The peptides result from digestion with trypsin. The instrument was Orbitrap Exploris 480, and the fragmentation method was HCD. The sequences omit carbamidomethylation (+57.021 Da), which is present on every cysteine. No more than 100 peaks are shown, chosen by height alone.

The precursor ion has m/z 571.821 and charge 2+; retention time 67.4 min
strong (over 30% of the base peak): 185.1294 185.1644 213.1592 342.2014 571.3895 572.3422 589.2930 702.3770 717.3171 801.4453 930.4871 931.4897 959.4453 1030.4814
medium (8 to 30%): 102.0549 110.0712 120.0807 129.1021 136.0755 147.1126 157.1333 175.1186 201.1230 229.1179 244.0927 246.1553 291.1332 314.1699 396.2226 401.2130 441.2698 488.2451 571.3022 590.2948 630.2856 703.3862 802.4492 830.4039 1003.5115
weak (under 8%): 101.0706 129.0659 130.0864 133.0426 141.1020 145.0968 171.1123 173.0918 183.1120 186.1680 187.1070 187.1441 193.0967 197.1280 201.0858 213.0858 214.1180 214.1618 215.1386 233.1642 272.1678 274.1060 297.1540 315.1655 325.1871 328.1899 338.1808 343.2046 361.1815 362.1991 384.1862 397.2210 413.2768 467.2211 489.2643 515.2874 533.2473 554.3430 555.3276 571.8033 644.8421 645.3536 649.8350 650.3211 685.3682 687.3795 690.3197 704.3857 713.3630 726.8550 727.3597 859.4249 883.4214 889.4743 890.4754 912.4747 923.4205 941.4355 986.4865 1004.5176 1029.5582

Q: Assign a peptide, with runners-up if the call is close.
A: {"LVEVITSPER": "99%"}

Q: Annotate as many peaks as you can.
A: 102.0549 = imm. E, 175.1186 = y1, 185.1644 = a2, 186.1680 = a2 isotope, 187.1441 = int(IT-CO), 197.1280 = int(IT-H2O), 201.1230 = int(VE-CO), 213.1592 = b2, 214.1618 = b2 isotope, 215.1386 = int(IT), 229.1179 = int(VE), 342.2014 = b3, 343.2046 = b3 isotope, 384.1862 = y3-NH3, 401.2130 = y3, 413.2768 = a4, 441.2698 = b4, 488.2451 = y4, 589.2930 = y5, 590.2948 = y5 isotope, 702.3770 = y6, 703.3862 = y6 isotope, 704.3857 = y6 2nd isotope, 801.4453 = y7, 802.4492 = y7 isotope, 912.4747 = y8-H2O, 930.4871 = y8, 931.4897 = y8 isotope, 1029.5582 = y9
Looks chimeric with: IAELSYEYR (2+), giving 185.1294 = b2, 314.1699 = b3, 338.1808 = y2, 467.2211 = y3, 630.2856 = y4, 717.3171 = y5, 830.4039 = y6, 959.4453 = y7, 1030.4814 = y8